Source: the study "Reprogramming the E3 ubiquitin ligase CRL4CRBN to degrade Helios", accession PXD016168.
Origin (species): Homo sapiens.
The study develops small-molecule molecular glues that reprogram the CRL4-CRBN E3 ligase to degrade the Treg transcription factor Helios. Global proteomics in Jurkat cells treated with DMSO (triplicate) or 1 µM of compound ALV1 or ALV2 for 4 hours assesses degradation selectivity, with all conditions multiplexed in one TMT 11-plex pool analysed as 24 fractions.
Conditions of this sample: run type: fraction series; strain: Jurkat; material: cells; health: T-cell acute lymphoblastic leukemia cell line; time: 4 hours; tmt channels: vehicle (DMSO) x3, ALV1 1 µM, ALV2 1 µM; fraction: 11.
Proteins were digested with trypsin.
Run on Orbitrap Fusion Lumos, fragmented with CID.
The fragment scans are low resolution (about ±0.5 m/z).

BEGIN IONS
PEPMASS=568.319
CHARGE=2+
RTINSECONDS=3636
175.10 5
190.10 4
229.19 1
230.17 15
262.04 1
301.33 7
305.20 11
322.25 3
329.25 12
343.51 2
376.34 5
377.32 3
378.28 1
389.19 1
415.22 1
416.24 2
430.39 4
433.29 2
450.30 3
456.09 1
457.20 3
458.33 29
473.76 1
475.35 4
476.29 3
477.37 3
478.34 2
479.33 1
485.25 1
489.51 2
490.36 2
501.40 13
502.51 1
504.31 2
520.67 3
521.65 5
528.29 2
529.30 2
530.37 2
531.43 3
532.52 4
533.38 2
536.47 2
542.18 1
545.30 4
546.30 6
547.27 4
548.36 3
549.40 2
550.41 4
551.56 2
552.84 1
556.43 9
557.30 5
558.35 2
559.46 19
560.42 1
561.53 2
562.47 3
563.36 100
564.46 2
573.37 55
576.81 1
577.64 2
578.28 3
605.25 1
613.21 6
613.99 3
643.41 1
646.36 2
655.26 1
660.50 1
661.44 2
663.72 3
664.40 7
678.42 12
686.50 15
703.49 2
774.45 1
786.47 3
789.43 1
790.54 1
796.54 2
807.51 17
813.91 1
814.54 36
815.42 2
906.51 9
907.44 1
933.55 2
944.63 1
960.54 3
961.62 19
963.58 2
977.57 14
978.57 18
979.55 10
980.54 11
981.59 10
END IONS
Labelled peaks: y1+ 175.10, y2+ 322.25, y3+ 450.30, y4+ 563.36, y5+ 678.42, y6+ 807.51, b1+ 329.25, b2+ 458.33, b3+ 573.37, b4+ 686.50, b5+ 814.54, b6+ 961.62, y2-NH3+ 305.20, y4-NH3+ 546.30, b5-H2O+ 796.54, a1+ 301.33, a2+ 430.39, a5+ 786.47, a6+ 933.55, precursor-H2O++ 559.46, y4+ isotope 564.46, b5+ isotope 815.42
Candidate sequences:
- (+229.16)-VEDLQFR [0.99]
Calculated mass: 1134.6236 Da
Cleavages seen: 6 of 6
Measured neutral mass: 1134.623 Da